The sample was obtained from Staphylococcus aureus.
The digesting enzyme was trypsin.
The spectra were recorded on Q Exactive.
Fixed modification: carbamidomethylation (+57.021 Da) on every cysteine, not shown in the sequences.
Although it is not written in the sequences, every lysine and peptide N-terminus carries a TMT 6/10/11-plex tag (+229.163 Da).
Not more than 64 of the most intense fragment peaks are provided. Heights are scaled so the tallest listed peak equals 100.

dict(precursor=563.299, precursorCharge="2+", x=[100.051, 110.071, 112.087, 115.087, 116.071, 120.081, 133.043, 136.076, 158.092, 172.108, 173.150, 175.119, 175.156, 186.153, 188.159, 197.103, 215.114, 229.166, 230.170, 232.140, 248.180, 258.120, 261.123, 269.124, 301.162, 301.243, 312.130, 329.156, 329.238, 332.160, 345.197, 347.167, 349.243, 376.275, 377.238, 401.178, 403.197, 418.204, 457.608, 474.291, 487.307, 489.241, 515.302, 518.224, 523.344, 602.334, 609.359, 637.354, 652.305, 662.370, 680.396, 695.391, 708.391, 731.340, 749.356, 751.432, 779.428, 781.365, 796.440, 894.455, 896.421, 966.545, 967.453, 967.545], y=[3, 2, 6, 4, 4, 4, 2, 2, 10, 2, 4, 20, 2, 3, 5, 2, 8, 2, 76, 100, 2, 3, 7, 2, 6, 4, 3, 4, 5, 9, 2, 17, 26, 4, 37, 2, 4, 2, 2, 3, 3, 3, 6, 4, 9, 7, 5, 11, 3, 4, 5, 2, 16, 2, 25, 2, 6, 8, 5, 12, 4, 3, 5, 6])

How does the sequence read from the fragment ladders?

With m/z 563.299 and charge 2+, the precursor has a neutral mass of 1124.583 Da.

y series, C-terminal end first, starting from the mass of water plus a proton (19.018):
y1 175.119: +156.101 = R
y2 232.140: +57.021 = G
y3 347.167: +115.027 = possibly D
y4 418.204: +71.037 = A
y5 489.241: +71.037 = A
y6 652.305: +163.064 = Y
y7 749.356: +97.051 = P
Mass difference, last y ion to MH+: 376.23 = F with the terminal +229.16

Start at 1.007 (a proton) and follow the b series from the N-terminus:
b1 377.238: +376.231 = F with the terminal +229.16
b2 474.291: +97.053 = P
b3 637.354: +163.063 = Y
b4 708.391: +71.037 = A
b5 779.428: +71.037 = A
b6 894.455: +115.027 = possibly D
From: last b ion; to: whole peptide (MH+ - H2O); difference: 213.13 = a mass that would fit G + R, or N + V

Sequence with mass gaps: FPYAA[115.027 Da]GR.

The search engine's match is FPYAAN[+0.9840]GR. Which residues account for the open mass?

115.027 = N[+0.9840] (calculated 115.027)
Calculated mass 1124.582 Da; observed 1124.583 Da.

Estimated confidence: secure, 99%
Fragment annotation: 112.087 (immonium R-17); 120.081 (immonium F); 136.076 (immonium Y); 158.092 (y1-17); 175.119 (y1); 215.114 (y2-17); 230.170 (intact tag); 232.140 (y2); 261.123 (PY internal); 329.156 (y3-18); 332.160 (PYA internal); 347.167 (y3); 349.243 (a1); 377.238 (b1); 401.178 (y4-17); 403.197 (PYAA internal); 418.204 (y4); 474.291 (b2); 489.241 (y5); 518.224 (PYAAN[+0.9840] internal); 609.359 (a3); 637.354 (b3); 652.305 (y6); 680.396 (a4); 708.391 (b4); 749.356 (y7); 751.432 (a5); 779.428 (b5); 894.455 (b6)